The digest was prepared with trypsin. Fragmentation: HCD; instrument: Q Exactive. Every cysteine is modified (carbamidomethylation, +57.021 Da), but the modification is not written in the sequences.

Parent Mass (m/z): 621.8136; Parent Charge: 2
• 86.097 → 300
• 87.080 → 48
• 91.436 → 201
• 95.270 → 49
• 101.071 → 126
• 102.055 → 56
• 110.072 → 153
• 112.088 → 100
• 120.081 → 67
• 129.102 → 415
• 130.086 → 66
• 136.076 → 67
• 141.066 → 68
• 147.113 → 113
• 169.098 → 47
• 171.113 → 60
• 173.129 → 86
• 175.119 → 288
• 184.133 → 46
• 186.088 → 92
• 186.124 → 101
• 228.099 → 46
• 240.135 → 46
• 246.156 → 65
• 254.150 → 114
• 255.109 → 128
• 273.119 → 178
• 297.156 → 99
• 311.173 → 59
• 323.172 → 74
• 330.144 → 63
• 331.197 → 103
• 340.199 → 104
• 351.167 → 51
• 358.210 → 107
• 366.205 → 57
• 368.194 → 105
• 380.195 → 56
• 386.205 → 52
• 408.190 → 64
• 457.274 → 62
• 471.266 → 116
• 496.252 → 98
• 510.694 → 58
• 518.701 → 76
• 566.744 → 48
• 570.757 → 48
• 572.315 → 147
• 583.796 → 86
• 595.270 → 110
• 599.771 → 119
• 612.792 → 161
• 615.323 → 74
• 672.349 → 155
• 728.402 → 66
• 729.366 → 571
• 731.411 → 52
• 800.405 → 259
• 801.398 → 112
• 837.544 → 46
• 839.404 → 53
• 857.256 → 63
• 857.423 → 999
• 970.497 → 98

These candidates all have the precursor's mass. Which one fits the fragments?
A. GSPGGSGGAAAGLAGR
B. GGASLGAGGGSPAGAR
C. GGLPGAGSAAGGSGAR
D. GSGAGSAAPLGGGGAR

(B)
b and y ions that find a matching peak: 1 for A, 12 for B, 2 for C and 5 for D.

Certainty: 99%
Assigned peaks:
86.097 → immonium L/I
112.088 → immonium R-NH3
169.098 → int PA
171.113 → int LG
175.119 → y1
186.088 → b3
246.156 → y2
255.109 → b4-H2O
273.119 → b4
297.156 → int PAGA
358.210 → a5
368.194 → b5-H2O
386.205 → b5
471.266 → y5
496.252 → b7-H2O
615.323 → y7
672.349 → y8
729.366 → y9
800.405 → y10
839.404 → y11-H2O
857.423 → y11
970.497 → y12